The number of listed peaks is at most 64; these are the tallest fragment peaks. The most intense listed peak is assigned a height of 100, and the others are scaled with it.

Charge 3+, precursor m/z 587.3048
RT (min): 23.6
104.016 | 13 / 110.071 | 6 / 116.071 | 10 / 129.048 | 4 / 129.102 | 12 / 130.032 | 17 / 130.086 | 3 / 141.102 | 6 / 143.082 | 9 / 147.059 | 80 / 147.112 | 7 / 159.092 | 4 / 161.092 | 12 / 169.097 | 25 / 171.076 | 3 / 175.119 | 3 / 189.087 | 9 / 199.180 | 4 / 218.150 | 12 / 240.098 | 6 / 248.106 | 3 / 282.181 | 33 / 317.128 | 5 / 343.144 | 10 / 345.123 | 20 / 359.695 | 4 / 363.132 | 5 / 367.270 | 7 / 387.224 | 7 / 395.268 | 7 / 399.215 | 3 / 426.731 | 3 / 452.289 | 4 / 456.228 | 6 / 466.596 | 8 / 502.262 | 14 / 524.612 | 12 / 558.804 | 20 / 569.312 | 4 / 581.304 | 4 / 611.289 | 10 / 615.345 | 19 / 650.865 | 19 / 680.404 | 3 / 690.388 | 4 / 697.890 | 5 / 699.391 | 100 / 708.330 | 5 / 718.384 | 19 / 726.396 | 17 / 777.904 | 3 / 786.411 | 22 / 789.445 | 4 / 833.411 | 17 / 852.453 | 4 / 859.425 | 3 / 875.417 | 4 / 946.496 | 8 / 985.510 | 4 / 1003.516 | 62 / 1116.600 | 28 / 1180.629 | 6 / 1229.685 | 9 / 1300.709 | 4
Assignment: STC(pam)PALIGLDGARSEAK
Estimated probability: 0.90
Next best: nothing close
Mods: propionamide on C3; Molecular formula: C73H126N22O26S; Calculated monoisotopic mass: 1758.8934 Da; Error: -0.5 ppm; Explained intensity: 68%; Cleavages seen: 11 of 16; Observed mass: 1758.893 Da; Stretches of unproven order: S1-T2, G11-E15
Ions assigned: 147.11 y1, 218.15 y2, 718.38 y7, 359.70 y7++, 833.41 y8, 946.50 y9, 1003.52 y10, 502.26 y10++, 1116.60 y11, 558.80 y11++, 1229.69 y12, 615.35 y12++, 650.87 y13++, 699.39 y14++, 466.60 y14+++, 786.41 y15++, 524.61 y15+++, 189.09 b2, 363.13 b3, 129.10 y1-H2O, 130.09 y1-NH3, 985.51 y10-H2O, 690.39 y14-H2O++, 777.90 y15-NH3++, 171.08 b2-H2O, 345.12 b3-H2O, 161.09 a2, 581.30 precursor-H2O+++, 141.10 int. PA-CO, 169.10 int. PA, 282.18 int. PAL, 343.14 int. C(pam)PA, 395.27 int. PALI, 452.29 int. PALIG, 456.23 int. C(pam)PAL

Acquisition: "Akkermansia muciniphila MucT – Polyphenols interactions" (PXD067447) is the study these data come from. Source species: Akkermansia muciniphila ATCC BAA-835. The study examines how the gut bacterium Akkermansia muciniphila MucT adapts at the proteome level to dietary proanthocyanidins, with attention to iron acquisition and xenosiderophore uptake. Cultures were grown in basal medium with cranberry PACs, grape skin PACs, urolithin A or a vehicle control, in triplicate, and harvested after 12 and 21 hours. Conditions of this sample: strain: MucT (ATCC BAA-835); material: cells; medium: basal medium; treatment: vehicle control; time: 12 h. The proteins underwent trypsin digestion. Spectra from Orbitrap Exploris 480, fragmentation method HCD.